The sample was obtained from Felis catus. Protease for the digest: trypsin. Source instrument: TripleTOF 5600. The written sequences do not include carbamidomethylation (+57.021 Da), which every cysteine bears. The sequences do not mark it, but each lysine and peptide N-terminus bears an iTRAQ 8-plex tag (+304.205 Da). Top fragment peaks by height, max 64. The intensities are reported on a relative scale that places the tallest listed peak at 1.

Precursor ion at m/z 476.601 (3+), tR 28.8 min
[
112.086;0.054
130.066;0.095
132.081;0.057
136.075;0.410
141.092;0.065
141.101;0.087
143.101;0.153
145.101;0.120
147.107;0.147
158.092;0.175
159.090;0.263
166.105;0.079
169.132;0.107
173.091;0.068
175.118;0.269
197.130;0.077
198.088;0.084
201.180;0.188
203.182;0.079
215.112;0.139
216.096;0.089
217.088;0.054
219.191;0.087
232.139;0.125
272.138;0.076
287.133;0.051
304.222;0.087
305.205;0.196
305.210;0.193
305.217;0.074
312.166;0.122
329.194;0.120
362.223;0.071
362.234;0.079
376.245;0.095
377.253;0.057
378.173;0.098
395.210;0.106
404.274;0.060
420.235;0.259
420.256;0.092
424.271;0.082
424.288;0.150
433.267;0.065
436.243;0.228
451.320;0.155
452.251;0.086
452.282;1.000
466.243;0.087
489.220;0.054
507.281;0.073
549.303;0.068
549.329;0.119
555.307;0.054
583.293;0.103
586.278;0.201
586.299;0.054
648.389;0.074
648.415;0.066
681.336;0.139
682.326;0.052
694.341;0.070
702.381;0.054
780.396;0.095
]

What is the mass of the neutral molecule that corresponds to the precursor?
Taking the proton mass 1.00728 off the m/z and then multiplying by 3 gives 1426.781 Da.

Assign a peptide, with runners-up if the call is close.
FPVVNTAYGR
Conf.: 99%

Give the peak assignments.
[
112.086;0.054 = imm. R-NH3
130.066;0.095 = none
132.081;0.057 = none
136.075;0.410 = imm. Y
141.092;0.065 = none
141.101;0.087 = none
143.101;0.153 = none
145.101;0.120 = none
147.107;0.147 = none
158.092;0.175 = y1-NH3
159.090;0.263 = none
166.105;0.079 = none
169.132;0.107 = none
173.091;0.068 = none
175.118;0.269 = y1
197.130;0.077 = none
198.088;0.084 = none
201.180;0.188 = none
203.182;0.079 = none
215.112;0.139 = y2-NH3
216.096;0.089 = none
217.088;0.054 = none
219.191;0.087 = none
232.139;0.125 = y2
272.138;0.076 = none
287.133;0.051 = NTA internal
304.222;0.087 = none
305.205;0.196 = none
305.210;0.193 = tag ion
305.217;0.074 = none
312.166;0.122 = none
329.194;0.120 = none
362.223;0.071 = none
362.234;0.079 = none
376.245;0.095 = none
377.253;0.057 = none
378.173;0.098 = y3-NH3
395.210;0.106 = y3
404.274;0.060 = none
420.235;0.259 = none
420.256;0.092 = none
424.271;0.082 = none
424.288;0.150 = a1
433.267;0.065 = none
436.243;0.228 = none
451.320;0.155 = none
452.251;0.086 = none
452.282;1.000 = b1
466.243;0.087 = y4
489.220;0.054 = none
507.281;0.073 = none
549.303;0.068 = none
549.329;0.119 = b2
555.307;0.054 = none
583.293;0.103 = none
586.278;0.201 = none
586.299;0.054 = none
648.389;0.074 = none
648.415;0.066 = none
681.336;0.139 = y6
682.326;0.052 = none
694.341;0.070 = none
702.381;0.054 = none
780.396;0.095 = y7
]

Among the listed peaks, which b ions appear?
b1 and b2.